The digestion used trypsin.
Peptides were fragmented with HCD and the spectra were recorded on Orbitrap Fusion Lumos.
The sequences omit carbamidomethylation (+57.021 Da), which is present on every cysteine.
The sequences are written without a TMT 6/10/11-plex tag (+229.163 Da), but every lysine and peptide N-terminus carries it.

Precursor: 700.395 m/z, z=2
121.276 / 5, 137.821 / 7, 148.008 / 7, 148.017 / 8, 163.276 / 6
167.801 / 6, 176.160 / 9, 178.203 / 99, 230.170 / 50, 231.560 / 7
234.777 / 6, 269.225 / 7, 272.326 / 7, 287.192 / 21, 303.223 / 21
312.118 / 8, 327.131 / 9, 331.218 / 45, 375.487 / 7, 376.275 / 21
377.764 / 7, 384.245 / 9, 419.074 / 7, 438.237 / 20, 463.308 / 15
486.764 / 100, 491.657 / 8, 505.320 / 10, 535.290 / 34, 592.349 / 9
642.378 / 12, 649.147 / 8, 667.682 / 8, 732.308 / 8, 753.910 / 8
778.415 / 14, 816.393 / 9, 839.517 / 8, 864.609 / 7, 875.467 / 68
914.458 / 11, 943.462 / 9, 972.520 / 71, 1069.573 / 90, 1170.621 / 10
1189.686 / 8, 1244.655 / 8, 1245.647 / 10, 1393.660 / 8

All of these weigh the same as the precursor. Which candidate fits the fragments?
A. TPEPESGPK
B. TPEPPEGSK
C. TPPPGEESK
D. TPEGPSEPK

The answer is C. Tally of matched b and y ions: 6 for A, 7 for B, 11 for C and 6 for D.

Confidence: near certain
Peaks accounted for: cleaved tag (230.17), a1 (303.22), b1 (331.22), y1 (376.28), y6++ (438.24), y2 (463.31), y7++ (486.76), y8++ (535.29), y3 (592.35), y5 (778.42), y6 (875.47), y7 (972.52), y8 (1069.57)